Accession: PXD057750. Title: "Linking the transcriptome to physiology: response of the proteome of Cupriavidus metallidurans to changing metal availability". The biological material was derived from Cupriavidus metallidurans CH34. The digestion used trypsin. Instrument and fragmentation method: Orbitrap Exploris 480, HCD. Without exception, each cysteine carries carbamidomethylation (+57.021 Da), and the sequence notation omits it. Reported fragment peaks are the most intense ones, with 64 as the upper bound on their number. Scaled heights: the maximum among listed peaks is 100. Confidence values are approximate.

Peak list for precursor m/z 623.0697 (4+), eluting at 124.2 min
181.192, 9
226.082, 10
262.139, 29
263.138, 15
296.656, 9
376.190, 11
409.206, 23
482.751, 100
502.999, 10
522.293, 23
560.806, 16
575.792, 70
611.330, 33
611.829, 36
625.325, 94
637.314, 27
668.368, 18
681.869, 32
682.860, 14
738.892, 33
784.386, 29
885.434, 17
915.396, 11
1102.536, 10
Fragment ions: y2 +DK (262.14), y3 +F (409.21), y4 +L (522.29), y5 +D (637.31), y6 +F (784.39), y7 +T (885.43), b5^2+ (263.14), b9^2+ (482.75), b10^2+ +W (575.79), b11^2+ +V (625.33), b12^2+ +I (681.87), b13^2+ +N (738.89)
Sequence: VDRPGARPDWVINQTFDLFDK
Confidence in the match: 0.99
Elemental formula: C113H169N31O33
Theoretical neutral mass: 2488.2499 Da
Intensity explained: 73%
Cleavages seen: 12 of 20
Neutral mass: 2488.250 Da